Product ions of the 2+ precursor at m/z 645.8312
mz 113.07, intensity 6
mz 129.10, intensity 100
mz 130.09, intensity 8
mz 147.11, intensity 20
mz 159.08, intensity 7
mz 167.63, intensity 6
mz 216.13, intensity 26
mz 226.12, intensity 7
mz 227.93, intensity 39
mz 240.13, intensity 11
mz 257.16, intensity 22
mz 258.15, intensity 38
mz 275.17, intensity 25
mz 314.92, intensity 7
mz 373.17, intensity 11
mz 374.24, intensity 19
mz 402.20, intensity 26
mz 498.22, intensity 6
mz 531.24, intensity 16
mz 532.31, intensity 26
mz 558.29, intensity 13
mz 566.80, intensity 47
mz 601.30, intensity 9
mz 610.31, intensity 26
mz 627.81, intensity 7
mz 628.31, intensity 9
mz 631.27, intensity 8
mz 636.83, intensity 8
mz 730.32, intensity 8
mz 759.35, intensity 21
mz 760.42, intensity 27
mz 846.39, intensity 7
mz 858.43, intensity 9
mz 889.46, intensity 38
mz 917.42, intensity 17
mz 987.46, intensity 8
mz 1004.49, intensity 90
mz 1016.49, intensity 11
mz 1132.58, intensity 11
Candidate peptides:
1. ASKDEIDSAVQK 99%
Mods: none
Molecular formula: C53H91N15O22
Precursor mass error: +1.2 ppm
Backbone bonds with an ion: 10 of 11
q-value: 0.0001
Peak annotations: 129.10 y1-H2O+ | 130.09 y1-NH3+ | 147.11 y1+ | 159.08 b2+ | 216.13 internal SK | 257.16 y2-H2O+ | 258.15 y2-NH3+ | 275.17 y2+ | 373.17 internal KDE | 374.24 y3+ | 402.20 b4+ | 531.24 b5+ | 532.31 y5+ | 558.29 y10-NH3++ | 566.80 y10++ | 601.30 y11-H2O++ | 610.31 y11++ | 636.83 parent-H2O++ | 759.35 b7+ | 760.42 y7+ | 846.39 b8+ | 889.46 y8+ | 917.42 b9+ | 987.46 y9-NH3+ | 1004.49 y9+ | 1016.49 b10+ | 1132.58 y10+

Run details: The study covers Mus musculus and Heterocephalus glaber. Conditions of this sample: extract: in-gel tryptic digest. The digesting enzyme was trypsin. For these measurements the instrument was Orbitrap Exploris 480 and fragmentation was done by HCD.